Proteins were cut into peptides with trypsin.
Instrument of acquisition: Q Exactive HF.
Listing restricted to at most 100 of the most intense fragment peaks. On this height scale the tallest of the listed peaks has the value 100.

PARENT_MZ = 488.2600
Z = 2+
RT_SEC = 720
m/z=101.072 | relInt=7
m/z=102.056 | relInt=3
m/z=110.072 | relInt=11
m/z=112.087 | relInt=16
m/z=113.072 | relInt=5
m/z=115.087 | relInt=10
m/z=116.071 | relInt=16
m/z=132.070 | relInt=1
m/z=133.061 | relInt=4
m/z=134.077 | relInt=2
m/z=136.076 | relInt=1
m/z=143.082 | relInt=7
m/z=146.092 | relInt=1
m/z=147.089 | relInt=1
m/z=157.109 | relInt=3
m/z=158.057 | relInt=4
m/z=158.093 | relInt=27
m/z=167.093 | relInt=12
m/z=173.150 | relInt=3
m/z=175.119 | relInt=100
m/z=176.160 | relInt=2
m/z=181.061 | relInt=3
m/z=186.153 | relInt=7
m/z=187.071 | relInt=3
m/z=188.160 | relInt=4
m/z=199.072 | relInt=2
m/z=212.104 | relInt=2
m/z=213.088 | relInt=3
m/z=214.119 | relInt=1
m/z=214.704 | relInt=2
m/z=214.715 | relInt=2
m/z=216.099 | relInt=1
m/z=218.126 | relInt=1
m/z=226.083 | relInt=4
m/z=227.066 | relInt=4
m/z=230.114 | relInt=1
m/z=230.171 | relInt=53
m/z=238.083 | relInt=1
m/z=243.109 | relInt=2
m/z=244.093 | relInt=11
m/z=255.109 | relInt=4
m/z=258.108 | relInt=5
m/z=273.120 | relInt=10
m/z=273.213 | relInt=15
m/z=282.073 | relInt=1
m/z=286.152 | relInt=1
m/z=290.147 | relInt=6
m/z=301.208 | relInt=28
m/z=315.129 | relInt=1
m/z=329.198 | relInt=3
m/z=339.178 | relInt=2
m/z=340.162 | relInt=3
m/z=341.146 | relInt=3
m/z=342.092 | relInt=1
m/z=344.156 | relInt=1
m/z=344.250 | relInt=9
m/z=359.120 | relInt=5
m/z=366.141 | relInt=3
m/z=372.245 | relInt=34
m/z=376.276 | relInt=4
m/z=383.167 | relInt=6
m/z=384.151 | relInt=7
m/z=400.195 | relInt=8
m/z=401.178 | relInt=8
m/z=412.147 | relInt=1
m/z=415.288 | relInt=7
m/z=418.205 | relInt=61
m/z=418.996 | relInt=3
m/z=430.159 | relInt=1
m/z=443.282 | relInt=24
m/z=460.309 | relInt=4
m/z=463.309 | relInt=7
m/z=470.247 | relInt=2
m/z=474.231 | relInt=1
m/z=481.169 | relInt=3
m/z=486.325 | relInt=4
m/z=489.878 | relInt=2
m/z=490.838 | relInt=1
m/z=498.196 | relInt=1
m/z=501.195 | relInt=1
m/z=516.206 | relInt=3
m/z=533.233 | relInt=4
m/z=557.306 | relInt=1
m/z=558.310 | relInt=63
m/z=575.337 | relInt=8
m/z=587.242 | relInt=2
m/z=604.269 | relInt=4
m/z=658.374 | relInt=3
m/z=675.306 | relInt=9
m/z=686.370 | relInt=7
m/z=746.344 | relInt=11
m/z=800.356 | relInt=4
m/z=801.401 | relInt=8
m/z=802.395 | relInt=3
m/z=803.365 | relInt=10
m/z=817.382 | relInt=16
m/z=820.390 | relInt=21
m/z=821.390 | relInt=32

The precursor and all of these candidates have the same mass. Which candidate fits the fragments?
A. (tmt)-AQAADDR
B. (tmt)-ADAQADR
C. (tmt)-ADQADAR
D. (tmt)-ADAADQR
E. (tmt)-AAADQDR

E ((tmt)-AAADQDR). b and y ions matched in the spectrum: 6 for A, 6 for B, 4 for C, 6 for D and 12 for E.

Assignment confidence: firm, 99%
Ion assignments: y1 +R at 175.119; y2 +D at 290.147; y3 +Q at 418.205; y4 +D at 533.233; y5 +A at 604.269; y6 +A at 675.306; b1 +(tmt)-A at 301.208; b2 +A at 372.245; b3 +A at 443.282; b4 +D at 558.310; b5 +Q at 686.370; b6 +D at 801.401; y1-H2O at 157.109; y1-NH3 at 158.093; y2-NH3 at 273.120; y3-H2O at 400.195; y3-NH3 at 401.178; y4-NH3 at 516.206; y5-NH3 at 587.242; a1 at 273.213; a2 at 344.250; a3 at 415.288; a5 at 658.374; int. AA-CO at 115.087; int. AA at 143.082; int. AD at 187.071; int. DQ-CO at 216.099; int. DQ at 244.093; int. AAD at 258.108; int. ADQ at 315.129; int. DQD at 359.120; int. ADQD at 430.159; immonium Q at 101.072; immonium R-NH3 at 112.087; whole tag at 230.171